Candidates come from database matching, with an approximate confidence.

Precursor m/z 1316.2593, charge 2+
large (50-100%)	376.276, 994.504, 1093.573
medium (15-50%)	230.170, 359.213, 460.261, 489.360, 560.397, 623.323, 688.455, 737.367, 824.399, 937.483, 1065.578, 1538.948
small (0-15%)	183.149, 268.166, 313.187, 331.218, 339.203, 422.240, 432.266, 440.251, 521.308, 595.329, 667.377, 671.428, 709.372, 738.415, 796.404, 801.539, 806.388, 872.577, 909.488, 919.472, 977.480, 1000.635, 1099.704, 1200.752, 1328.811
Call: (+229.16)-ETYNSLGVPIGATVQAIQAIK(+229.16) [confident, 99%]
Chemical formula: C113[13C]8H201N27[15N]2O35
Theoretical neutral mass: 2630.5049 Da
Precursor mass error: -0.3 ppm
Intensity explained: 95%
Source protein: Allophycocyanin beta chain (apcB, P06113)
Taxon: Synechococcus sp.
Order not fixed by the main ion series: P9-I10, G11-A12
Ions assigned: {"994.504": "b7", "1093.573": "b8", "376.276": "y1", "230.170": "whole tag", "824.399": "b5", "737.367": "b4", "560.397": "y3", "359.213": "b1", "937.483": "b6", "1538.948": "y13", "688.455": "y4", "489.360": "y2", "1065.578": "a8", "460.261": "b2", "623.323": "b3", "801.539": "y5", "872.577": "y6", "796.404": "a5", "909.488": "a6", "1000.635": "y7", "339.203": "int(PIGA)", "331.218": "a1", "1328.811": "y11", "806.388": "b5-H2O", "595.329": "a3", "268.166": "int(PIG)", "919.472": "b6-H2O", "671.428": "y4-NH3", "313.187": "int(QAI)", "440.251": "int(PIGAT)", "709.372": "a4", "977.480": "b7-NH3", "432.266": "a2", "1200.752": "y9", "1099.704": "y8"}

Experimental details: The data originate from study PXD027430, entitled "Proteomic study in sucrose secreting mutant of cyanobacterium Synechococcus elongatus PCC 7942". The sample was sourced from Synechococcus elongatus PCC 7942 = FACHB-805. Protein pellets digested with trypsin in ammonium bicarbonate/trifluoroethanol after TCEP/iodoacetamide; C18 StageTip cleanup; TMT labelling, pooled, SepPak cleanup; nanoLC C18 125 min gradient; Q Exactive HF-X, top-10 HCD. Conditions of this sample: strain: PCC 7942. The protease used was trypsin.